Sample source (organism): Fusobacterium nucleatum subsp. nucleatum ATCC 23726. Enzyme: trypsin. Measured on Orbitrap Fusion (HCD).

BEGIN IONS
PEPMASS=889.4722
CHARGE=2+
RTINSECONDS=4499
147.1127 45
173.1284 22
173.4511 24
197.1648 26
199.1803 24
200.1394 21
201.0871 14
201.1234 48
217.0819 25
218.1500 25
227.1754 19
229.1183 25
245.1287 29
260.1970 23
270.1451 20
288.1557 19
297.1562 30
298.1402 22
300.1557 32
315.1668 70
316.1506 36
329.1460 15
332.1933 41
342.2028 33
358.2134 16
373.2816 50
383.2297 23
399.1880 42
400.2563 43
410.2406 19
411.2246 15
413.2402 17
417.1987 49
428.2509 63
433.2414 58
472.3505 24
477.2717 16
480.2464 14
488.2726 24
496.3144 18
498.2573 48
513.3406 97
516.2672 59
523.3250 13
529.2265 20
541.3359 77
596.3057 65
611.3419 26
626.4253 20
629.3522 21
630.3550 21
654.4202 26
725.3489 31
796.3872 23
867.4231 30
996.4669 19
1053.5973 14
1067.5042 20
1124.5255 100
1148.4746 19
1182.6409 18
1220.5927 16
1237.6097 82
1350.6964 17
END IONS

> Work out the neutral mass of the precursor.
(m/z − 1.00728) × 2 = 1776.930 Da.

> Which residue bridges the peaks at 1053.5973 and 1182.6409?
That is a gap of 129.0436, so it matches glutamate (E) (residue mass 129.0426).

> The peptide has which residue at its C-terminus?
Lysine (K).

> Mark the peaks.
147.11: y1 +K
218.15: y2 +A
332.19: y3 +N
433.24: y4 +T
596.31: y5 +Y
725.35: y6 +E
796.39: y7 +A
867.42: y8 +A
996.47: y9 +E
1067.50: y10 +A
1124.53: y11 +G
1237.61: y12 +I
1350.70: y13 +I
200.14: b2 +KA
315.17: b3 +D
428.25: b4 +L
541.34: b5 +I
654.42: b6 +I
1053.60: b11
1182.64: b12 +E
201.12: y2-NH3
1220.59: y12-NH3
297.16: b3-H2O
298.14: b3-NH3
410.24: b4-H2O
411.22: b4-NH3
523.33: b5-H2O
383.23: b8-NH3++
400.26: a4
513.34: a5
626.43: a6
199.18: internal-LI-CO
201.09: internal-AE
227.18: internal-LI
229.12: internal-DL
300.16: internal-ADL
329.15: internal-GAEA
342.20: internal-DLI
413.24: internal-ADLI

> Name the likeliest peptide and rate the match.
1. KADLIIGAEAAEYTNAK	99%

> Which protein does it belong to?
Autotransporter beta-domain protein (HMPREF0397_1159, D5RD74), residues 1894 to 1910.

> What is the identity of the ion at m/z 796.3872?
m/z 796.3872: y7, the last 7 residues (AEYTNAK), charge 1+.

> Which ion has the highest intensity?
The annotation at m/z 1124.5255 is y11, which stands for the last 11 residues (GAEAAEYTNAK), charge 1+.

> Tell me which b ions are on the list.
b2, b3, b4, b5, b6, b11 and b12.